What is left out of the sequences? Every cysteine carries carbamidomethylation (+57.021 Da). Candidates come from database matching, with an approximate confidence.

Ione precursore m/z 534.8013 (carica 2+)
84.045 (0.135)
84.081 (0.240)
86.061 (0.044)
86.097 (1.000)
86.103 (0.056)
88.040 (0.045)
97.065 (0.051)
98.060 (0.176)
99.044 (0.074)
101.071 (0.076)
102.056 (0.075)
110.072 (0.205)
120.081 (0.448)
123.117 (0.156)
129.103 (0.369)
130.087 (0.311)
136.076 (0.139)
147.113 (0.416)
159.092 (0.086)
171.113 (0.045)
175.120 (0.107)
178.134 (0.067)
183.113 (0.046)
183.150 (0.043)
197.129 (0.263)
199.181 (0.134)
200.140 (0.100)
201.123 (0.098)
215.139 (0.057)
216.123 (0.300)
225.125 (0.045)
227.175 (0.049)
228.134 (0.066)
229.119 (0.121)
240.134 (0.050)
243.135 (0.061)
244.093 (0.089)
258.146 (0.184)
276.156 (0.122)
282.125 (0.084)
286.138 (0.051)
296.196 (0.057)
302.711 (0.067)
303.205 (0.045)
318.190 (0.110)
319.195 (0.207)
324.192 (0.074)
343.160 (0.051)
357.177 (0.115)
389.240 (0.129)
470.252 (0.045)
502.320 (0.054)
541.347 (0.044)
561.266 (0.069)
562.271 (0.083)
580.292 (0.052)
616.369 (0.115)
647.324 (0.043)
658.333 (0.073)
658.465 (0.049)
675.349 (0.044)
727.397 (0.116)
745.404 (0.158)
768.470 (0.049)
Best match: [Gln->pyro-Glu]-QLVENLIEK (almost certain)
Modifications: cyclisation to pyroglutamate on the N-terminus
Theoretical neutral mass: 1067.5863 Da
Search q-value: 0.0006
Protein: Vitellogenin-2 (vit-2, P05690)
Position in protein: 789-797
Measured neutral mass: 1067.588 Da
Order taken from the database: Q1-L2
Marked peaks: y1 +K 147.11 | y2 +E 276.16 | y3 +I 389.24 | y4 +L 502.32 | y5 +N 616.37 | y6 +E 745.40 | b2 +[Gln->pyro-Glu]-QL 225.13 | b3 +V 324.19 | y1-H2O 129.10 | y1-NH3 130.09 | y2-H2O 258.15 | y6-H2O 727.40 | a1 84.05 | a2 197.13 | a3 296.20 | VEN internal 343.16 | ENL internal 357.18 | Imm-K-NH3 84.08 | Imm-L/I 86.10 | Imm-Q 101.07 | Imm-E 102.06

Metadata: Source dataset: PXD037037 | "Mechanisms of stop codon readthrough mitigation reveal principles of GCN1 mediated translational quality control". Species in the dataset: Caenorhabditis elegans and Homo sapiens. The sample was digested using trypsin. Fragmentation: HCD; instrument: Q Exactive HF.